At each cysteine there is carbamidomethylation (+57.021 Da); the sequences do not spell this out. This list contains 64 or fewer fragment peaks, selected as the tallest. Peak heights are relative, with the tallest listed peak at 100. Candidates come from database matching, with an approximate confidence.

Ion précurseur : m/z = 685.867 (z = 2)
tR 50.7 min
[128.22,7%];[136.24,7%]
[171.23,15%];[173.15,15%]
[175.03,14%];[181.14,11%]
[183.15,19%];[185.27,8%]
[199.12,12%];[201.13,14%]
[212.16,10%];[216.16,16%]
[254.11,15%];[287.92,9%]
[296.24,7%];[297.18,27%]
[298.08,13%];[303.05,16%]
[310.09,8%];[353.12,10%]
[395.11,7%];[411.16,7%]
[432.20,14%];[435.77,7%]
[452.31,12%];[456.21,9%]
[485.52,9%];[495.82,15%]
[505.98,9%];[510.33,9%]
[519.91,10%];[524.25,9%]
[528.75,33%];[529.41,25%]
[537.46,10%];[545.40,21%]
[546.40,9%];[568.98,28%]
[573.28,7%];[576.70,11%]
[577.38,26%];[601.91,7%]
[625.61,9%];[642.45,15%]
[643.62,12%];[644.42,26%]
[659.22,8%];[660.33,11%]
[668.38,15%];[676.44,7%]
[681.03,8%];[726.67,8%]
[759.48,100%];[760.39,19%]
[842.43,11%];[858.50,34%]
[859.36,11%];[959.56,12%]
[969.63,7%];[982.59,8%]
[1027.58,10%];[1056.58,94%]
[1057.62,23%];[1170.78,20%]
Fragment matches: y1 = 175.03 | y2 = 303.05 | y3 = 432.20 | y4 = 545.40 | y5 = 644.42 | y6 = 759.48 | y7 = 858.50 | y8 = 959.56 | y9 = 1056.58 | y9++ = 528.75 | y10 = 1170.78 | b2 = 201.13 | b2-H2O = 183.15 | b3-H2O = 297.18 | b4-NH3 = 395.11 | a2 = 173.15 | y4 13C = 546.40 | y6 13C = 760.39 | y7 13C = 859.36 | y9 13C = 1057.62
Candidate sequences:
1. VTNPTVDVLEQR (near certain)
Theoretical neutral mass: 1369.7201 Da
Intensity explained: 52%
Cleavages seen: 10 of 11
Precursor neutral mass: 1369.719 Da
Order taken from the database: V1-T2

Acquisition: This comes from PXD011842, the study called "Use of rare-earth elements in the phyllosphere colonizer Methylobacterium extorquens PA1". In terms of species, the sample is from Methylorubrum extorquens PA1. Peptides were produced with trypsin as the protease. Data were collected with HCD fragmentation on Orbitrap Fusion. MS2 resolution: low (0.5 m/z tolerance).